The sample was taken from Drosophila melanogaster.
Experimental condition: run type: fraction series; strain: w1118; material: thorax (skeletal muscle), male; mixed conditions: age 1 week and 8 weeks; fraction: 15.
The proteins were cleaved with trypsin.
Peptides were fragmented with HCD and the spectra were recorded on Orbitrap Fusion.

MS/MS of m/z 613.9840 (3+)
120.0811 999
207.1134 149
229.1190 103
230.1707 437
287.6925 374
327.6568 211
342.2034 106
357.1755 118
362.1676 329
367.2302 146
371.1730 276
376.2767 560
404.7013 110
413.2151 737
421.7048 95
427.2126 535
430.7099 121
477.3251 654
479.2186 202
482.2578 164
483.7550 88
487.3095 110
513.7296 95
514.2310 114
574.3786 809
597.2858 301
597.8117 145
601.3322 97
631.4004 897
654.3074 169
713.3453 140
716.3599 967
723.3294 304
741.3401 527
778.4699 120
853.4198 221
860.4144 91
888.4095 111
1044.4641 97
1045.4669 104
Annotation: 376.2767 y1 +K(+229.16) | 477.3251 y2 +T | 574.3786 y3 +P | 287.6925 y3++ | 631.4004 y4 +G | 778.4699 y5 +F | 367.2302 b1 +(+229.16)-H | 482.2578 b2 +D | 597.2858 b3 +D | 654.3074 b4 +G | 327.6568 b4++ | 741.3401 b5 +S | 371.1730 b5++ | 888.4095 b6 +F | 723.3294 b5-H2O | 362.1676 b5-H2O++ | 479.2186 b7-H2O++ | 1044.4641 b8-H2O | 713.3453 a5 | 860.4144 a6 | 120.0811 imm. F | 230.1707 cleaved tag | 1045.4669 b8-H2O 13C
Leading candidate: (+229.16)-HDDGSFSSFGPTK(+229.16)
Conf.: confident, 99%
Modified residues: a TMT 6/10/11-plex tag on the N-terminus and a TMT 6/10/11-plex tag on K13; Precursor mass error: +5.3 ppm; Share of listed intensity explained: 67%; Bond coverage: 11 of 12; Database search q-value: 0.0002